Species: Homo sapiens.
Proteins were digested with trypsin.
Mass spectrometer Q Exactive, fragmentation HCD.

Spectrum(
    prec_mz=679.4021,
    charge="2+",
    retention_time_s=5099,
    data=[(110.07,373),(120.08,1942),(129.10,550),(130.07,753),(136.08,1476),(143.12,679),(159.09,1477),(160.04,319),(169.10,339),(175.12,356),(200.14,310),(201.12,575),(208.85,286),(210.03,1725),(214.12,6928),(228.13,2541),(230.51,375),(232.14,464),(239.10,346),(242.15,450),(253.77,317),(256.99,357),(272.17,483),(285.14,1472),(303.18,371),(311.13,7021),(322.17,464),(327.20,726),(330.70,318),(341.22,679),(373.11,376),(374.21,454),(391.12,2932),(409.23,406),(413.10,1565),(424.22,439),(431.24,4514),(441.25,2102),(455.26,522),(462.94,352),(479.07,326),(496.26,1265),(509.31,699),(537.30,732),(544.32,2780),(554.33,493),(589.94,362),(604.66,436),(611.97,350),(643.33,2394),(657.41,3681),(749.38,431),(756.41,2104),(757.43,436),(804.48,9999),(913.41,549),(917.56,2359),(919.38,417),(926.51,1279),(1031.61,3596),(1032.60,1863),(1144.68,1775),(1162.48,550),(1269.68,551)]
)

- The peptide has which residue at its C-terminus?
  R, that is, arginine.

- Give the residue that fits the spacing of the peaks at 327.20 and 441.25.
  Gap of 114.05 observed, consistent with residue mass 114.04 for asparagine (N).

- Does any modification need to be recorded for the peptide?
  No, nothing to report.

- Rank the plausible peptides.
  VNLNIFLLGAAGR [near certain, 99%]

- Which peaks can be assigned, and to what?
  imm. F = 120.08, y(1) = 175.12, int(NL-CO) = 200.14, b(2) = 214.12, int(NL) = 228.13, y(2) = 232.14, int(LGA) = 242.15, y(3) = 303.18, b(3) = 327.20, int(LNI) = 341.22, y(4) = 374.21, b(4)-NH3 = 424.22, y(5) = 431.24, b(4) = 441.25, int(NLNI) = 455.26, b(5)-NH3 = 537.30, y(6) = 544.32, b(5) = 554.33, y(7) = 657.41, y(8) = 804.48, y(9) = 917.56, y(10) = 1031.61, y(11) = 1144.68